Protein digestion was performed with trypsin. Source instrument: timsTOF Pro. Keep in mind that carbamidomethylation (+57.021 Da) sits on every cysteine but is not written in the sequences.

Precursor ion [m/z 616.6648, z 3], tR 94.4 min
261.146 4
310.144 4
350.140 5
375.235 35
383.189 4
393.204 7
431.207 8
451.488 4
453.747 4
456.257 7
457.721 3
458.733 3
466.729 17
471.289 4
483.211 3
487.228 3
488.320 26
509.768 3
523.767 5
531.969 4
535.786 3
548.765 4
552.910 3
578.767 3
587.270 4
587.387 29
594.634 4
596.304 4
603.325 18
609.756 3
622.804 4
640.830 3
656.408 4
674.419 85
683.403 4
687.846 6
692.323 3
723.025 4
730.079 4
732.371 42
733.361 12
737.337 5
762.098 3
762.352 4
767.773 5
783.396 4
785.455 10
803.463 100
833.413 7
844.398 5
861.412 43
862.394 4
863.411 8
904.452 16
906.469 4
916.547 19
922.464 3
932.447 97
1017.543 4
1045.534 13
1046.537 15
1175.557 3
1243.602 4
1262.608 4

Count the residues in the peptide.
16 residues long.

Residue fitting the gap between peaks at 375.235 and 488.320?
The gap equals 113.085 and corresponds to leucine or isoleucine (L/I), which has a residue mass of 113.084.

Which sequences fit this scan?
ARDIFEEAIESVLTVR (very strong, 99%)

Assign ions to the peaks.
- y7, 803.463
- b8, 932.447
- y6, 674.419
- b7, 861.412
- b6, 732.371
- y3, 375.235
- y5, 587.387
- y4, 488.320
- y8, 916.547
- b5, 603.325
- b8++, 466.729
- a8, 904.452
- b9 M+1, 1046.537
- b9, 1045.534
- y7-H2O, 785.455
- b7++, 431.207
- b4, 456.257
- a7, 833.413
- y6-H2O, 656.408
- y4-NH3, 471.289
- a9, 1017.543
- b11-H2O, 1243.602
- b8-H2O++, 457.721

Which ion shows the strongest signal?
Ion y7 is the peak at m/z 803.463: the last 7 residues (ESVLTVR), charge 1+.